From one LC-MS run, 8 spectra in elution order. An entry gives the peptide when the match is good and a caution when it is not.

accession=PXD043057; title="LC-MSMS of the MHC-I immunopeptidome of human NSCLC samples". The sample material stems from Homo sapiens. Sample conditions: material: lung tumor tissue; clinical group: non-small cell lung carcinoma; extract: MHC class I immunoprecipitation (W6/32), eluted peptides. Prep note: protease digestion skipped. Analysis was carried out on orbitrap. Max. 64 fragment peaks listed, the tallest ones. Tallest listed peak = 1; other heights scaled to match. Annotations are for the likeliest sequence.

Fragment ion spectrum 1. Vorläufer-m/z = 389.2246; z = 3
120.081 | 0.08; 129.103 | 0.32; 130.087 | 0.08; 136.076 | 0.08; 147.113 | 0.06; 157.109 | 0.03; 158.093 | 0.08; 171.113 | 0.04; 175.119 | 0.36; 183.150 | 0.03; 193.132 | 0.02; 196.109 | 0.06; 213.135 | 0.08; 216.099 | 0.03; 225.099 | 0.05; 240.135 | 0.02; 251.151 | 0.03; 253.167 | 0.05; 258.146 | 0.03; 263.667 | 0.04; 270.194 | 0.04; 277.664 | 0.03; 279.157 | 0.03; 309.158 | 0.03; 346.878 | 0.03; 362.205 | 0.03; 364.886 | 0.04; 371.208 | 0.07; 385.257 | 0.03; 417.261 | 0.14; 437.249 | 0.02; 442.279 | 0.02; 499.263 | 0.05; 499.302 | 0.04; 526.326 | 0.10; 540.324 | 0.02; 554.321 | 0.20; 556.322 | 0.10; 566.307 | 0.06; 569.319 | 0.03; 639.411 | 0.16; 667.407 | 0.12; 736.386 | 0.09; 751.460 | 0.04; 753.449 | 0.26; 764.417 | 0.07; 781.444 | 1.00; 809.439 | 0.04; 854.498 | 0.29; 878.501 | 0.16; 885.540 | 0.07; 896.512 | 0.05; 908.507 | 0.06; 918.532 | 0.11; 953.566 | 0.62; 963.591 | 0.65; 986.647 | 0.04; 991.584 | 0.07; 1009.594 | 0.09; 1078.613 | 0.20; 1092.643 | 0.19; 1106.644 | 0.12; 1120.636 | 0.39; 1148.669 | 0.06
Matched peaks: [(120.081, "imm(F)"), (129.103, "y(1)-H2O"), (130.087, "y(1)-NH3"), (147.113, "y(1)"), (253.167, "b(2)-NH3"), (258.146, "y(2)-NH3"), (270.194, "b(2)"), (277.664, "b(4)^2+"), (362.205, "y(3)"), (417.261, "b(3)"), (437.249, "b(7)-H2O^2+"), (499.263, "y(4)"), (526.326, "a(4)"), (554.321, "b(4)"), (639.411, "a(5)"), (667.407, "b(5)")]
Call: RLFHLHSQK 90%
Molecular formula: C53H84N18O12
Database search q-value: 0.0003
Protein match: Lymphocyte antigen 75 (LY75, O60449)
Location: 74-82

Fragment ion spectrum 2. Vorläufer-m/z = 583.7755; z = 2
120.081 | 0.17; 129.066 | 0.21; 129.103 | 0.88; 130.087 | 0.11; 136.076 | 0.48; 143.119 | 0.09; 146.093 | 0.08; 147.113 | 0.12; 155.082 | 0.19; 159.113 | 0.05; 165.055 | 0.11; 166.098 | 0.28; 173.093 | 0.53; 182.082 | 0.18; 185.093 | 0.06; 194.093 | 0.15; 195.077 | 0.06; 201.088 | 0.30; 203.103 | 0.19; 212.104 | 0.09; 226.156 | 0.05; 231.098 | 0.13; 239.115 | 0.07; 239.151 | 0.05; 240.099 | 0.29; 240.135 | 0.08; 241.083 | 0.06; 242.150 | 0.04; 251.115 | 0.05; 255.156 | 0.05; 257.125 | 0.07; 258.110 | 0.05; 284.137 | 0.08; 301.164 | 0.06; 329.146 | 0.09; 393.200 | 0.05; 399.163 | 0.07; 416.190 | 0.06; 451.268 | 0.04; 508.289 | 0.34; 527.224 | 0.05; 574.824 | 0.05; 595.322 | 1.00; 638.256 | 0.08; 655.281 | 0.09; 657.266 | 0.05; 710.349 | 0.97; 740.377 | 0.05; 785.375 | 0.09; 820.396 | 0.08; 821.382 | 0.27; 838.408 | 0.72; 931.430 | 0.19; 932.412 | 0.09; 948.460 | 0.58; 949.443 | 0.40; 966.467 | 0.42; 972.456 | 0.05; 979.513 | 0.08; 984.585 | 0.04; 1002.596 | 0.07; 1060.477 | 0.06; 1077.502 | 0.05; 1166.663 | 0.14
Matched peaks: [(136.076, "imm(Y)"), (173.093, "a(2)"), (182.082, "y(1)"), (201.088, "b(2)"), (240.099, "int. EQ-H2O"), (257.125, "int. QQ"), (258.110, "int. EQ"), (301.164, "int. SGR"), (329.146, "b(3)"), (416.190, "int. DSGR"), (451.268, "y(3)"), (508.289, "y(4)"), (595.322, "y(5)"), (710.349, "y(6)"), (820.396, "y(7)-H2O"), (821.382, "y(7)-NH3"), (838.408, "y(7)"), (948.460, "y(8)-H2O"), (949.443, "y(8)-NH3"), (966.467, "y(8)"), (1077.502, "y(9)-H2O")]
Call: AEQQDSGRLY 99%
Molecular formula: C48H75N15O19
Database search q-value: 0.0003
Protein match: Cell cycle and apoptosis regulator protein 2 (CCAR2, Q8N163)
Location: 819-828

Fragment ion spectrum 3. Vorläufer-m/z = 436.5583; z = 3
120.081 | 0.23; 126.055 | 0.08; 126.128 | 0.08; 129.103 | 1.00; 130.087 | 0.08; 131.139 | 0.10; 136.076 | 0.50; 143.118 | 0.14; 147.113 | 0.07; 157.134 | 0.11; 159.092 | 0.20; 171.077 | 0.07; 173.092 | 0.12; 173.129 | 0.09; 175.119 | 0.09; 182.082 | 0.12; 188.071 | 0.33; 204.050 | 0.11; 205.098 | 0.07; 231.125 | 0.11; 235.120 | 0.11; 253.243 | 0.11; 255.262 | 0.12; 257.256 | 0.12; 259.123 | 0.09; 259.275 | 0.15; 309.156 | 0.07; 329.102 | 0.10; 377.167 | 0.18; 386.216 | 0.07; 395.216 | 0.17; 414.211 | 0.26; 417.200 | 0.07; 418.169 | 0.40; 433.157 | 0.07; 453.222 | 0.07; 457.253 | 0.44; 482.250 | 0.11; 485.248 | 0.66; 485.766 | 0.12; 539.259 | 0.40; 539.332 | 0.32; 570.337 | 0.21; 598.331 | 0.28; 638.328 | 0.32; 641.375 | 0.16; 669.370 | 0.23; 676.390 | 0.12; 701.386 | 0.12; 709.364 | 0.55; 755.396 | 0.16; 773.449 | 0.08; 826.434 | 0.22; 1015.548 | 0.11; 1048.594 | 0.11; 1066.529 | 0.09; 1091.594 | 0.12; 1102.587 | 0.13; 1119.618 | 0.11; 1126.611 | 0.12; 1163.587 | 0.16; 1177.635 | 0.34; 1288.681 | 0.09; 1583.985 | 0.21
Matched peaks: [(159.092, "imm(W)"), (173.092, "b(3)^2+"), (205.098, "y(1)"), (482.250, "y(8)^2+"), (755.396, "y(6)"), (826.434, "y(7)"), (1091.594, "y(9)")]
Call: SEKHAGHRSLW 90%
Molecular formula: C57H86N20O16
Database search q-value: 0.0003
Protein match: SET domain-containing protein 4 (SETD4, Q9NVD3)
Location: 116-126
Looks chimeric with: REQALAVSRNY (3+, m/z 436.23): y(1) 182.082, b(3) 414.211, b(4) 485.248, y(4) 539.259, b(5) 598.331, y(5) 638.328, b(6) 669.370, y(6) 709.364

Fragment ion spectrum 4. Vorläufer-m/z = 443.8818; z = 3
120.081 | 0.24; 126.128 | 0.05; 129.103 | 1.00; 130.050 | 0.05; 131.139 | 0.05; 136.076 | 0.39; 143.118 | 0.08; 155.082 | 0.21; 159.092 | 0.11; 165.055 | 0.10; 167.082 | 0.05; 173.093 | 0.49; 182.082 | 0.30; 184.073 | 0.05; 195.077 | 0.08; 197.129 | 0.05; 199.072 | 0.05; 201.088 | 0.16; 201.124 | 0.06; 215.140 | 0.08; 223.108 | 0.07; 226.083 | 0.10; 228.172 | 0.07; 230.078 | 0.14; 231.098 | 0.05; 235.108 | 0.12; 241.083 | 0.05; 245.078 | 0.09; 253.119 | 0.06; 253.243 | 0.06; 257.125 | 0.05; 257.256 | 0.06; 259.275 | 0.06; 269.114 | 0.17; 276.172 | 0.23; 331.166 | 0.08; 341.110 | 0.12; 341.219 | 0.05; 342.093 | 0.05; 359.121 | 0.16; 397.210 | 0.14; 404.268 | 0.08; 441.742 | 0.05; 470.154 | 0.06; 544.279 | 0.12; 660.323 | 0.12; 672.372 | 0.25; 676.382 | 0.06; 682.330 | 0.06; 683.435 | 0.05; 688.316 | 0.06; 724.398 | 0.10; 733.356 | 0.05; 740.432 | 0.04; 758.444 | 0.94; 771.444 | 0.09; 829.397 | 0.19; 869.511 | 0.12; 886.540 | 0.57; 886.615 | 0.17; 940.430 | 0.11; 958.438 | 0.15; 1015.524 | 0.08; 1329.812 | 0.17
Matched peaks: [(120.081, "imm(F)"), (136.076, "imm(Y)"), (173.093, "a(2)"), (182.082, "y(1)"), (201.088, "b(2)"), (269.114, "y(2)"), (341.110, "int. END-H2O"), (359.121, "int. END"), (397.210, "y(3)"), (404.268, "int. KFK"), (441.742, "y(7)-H2O^2+"), (544.279, "y(4)"), (672.372, "y(5)"), (771.444, "y(6)")]
Call: AENDEVKFKSY 99%
Molecular formula: C59H88N14O21
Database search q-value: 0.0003
Protein match: Protein Jade-1 (JADE1, Q6IE81)
Location: 354-364

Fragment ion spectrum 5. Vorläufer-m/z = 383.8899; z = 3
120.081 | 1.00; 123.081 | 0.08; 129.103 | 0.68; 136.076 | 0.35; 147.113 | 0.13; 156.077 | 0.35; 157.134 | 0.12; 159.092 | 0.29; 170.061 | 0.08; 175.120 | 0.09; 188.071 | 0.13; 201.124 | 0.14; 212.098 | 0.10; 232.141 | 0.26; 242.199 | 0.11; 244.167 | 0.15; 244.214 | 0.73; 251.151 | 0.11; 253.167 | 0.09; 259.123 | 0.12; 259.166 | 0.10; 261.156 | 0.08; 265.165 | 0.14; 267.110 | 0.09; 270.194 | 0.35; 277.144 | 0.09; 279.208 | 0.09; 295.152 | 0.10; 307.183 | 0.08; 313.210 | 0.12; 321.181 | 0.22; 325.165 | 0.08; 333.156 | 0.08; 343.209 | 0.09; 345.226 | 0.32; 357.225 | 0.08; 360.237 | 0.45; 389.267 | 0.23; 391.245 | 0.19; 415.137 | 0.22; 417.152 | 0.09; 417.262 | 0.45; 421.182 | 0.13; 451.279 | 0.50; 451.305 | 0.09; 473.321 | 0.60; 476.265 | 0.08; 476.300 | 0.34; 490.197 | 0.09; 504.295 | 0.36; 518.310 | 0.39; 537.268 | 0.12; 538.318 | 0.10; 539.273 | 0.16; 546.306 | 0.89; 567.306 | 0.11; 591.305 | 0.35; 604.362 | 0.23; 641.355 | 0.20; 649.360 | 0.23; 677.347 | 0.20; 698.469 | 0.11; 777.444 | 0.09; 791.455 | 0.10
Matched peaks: [(120.081, "imm(F)"), (129.103, "y(1)-H2O"), (147.113, "y(1)"), (242.199, "a(2)"), (253.167, "b(2)-NH3"), (270.194, "b(2)"), (343.209, "y(3)-NH3"), (360.237, "y(3)"), (389.267, "a(3)"), (417.262, "b(3)"), (473.321, "y(4)"), (518.310, "a(4)"), (546.306, "b(4)"), (604.362, "y(5)"), (677.347, "b(5)")]
Call: RLFEMLGRK 99%
Molecular formula: C51H88N16O12S
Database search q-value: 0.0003
Protein match: Actin nucleation-promoting factor WAS (WAS, P42768)
Location: 34-42

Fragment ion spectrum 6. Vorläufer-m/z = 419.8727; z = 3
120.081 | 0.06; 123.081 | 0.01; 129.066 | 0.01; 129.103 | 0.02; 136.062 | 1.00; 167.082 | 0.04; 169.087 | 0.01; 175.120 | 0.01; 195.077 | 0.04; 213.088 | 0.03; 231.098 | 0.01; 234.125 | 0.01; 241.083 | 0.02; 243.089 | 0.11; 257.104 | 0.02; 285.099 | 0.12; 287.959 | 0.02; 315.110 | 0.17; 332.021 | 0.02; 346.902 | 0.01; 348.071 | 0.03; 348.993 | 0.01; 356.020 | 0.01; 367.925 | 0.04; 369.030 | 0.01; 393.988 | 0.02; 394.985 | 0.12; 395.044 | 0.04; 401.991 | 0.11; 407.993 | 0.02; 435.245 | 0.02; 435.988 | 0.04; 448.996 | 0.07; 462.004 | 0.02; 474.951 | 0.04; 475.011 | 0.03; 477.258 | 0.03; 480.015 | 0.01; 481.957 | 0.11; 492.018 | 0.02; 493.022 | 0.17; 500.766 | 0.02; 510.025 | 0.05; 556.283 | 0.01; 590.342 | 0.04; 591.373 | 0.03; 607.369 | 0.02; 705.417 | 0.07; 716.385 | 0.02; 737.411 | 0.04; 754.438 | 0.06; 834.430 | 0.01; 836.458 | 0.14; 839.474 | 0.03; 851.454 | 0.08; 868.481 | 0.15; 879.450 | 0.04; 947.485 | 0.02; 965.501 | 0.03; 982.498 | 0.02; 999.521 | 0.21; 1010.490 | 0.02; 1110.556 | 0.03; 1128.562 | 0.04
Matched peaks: [(120.081, "imm(F)"), (231.098, "a(2)"), (241.083, "b(2)-H2O"), (477.258, "y(3)-NH3"), (590.342, "y(4)-NH3"), (607.369, "y(4)"), (737.411, "y(5)-NH3"), (754.438, "y(5)"), (851.454, "y(6)-NH3"), (868.481, "y(6)"), (982.498, "y(7)-NH3"), (999.521, "y(7)"), (1110.556, "y(8)-H2O"), (1128.562, "y(8)")]
Call: EEMNFLRRY 99%
Molecular formula: C55H84N16O16S
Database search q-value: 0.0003
Protein match: C-type lectin domain family 2 member B (CLEC2B, Q92478)
Location: 77-85

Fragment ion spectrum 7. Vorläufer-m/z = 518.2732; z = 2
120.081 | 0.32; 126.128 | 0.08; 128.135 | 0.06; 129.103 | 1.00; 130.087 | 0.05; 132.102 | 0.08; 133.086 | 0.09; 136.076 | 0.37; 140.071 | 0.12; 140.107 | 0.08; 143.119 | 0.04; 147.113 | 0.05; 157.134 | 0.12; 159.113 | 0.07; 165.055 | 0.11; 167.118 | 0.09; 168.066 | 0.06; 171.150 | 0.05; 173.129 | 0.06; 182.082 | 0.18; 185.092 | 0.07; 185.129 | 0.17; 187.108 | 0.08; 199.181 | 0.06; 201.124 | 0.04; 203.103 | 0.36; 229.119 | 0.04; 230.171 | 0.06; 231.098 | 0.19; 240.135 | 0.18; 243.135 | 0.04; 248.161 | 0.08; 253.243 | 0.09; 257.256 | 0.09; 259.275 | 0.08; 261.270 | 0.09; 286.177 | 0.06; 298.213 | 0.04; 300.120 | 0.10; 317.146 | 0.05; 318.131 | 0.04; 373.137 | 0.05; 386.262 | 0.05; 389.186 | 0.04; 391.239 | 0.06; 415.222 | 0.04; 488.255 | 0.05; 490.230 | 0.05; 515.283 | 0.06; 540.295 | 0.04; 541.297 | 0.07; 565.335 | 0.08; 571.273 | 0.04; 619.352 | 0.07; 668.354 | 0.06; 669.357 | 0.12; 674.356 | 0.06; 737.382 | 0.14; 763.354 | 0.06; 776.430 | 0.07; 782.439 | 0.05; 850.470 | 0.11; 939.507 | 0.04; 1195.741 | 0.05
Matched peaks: [(132.102, "y(1)"), (203.103, "a(2)"), (231.098, "b(2)"), (300.120, "b(3)-H2O"), (318.131, "b(3)"), (391.239, "y(3)"), (619.352, "y(5)")]
Call: TESVVEKML 90%
Molecular formula: C44H78N10O16S
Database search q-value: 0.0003
Protein match: Plexin-D1 (PLXND1, Q9Y4D7)
Location: 1486-1494

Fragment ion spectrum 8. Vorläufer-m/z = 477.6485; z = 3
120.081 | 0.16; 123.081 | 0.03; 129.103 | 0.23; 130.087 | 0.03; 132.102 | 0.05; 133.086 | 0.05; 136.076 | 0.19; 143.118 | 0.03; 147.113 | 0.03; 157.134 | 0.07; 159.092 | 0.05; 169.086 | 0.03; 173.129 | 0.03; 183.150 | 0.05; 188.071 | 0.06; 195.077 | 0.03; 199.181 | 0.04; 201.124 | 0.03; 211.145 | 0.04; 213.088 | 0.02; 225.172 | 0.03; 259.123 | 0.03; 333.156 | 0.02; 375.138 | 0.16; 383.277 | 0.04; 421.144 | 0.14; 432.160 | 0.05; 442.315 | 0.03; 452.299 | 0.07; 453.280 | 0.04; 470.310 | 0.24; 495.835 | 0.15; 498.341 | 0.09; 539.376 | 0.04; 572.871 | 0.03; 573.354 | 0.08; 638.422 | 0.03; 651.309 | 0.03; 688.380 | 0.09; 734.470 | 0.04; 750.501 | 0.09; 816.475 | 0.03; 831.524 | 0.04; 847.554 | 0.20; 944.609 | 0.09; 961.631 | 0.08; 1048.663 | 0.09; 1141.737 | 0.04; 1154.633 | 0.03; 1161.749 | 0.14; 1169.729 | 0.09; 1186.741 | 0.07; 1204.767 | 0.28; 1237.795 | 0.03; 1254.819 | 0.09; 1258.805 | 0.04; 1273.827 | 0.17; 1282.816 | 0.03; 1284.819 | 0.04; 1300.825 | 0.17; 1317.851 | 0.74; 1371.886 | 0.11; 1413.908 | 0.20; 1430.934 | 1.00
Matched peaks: no assignments
Call: not identified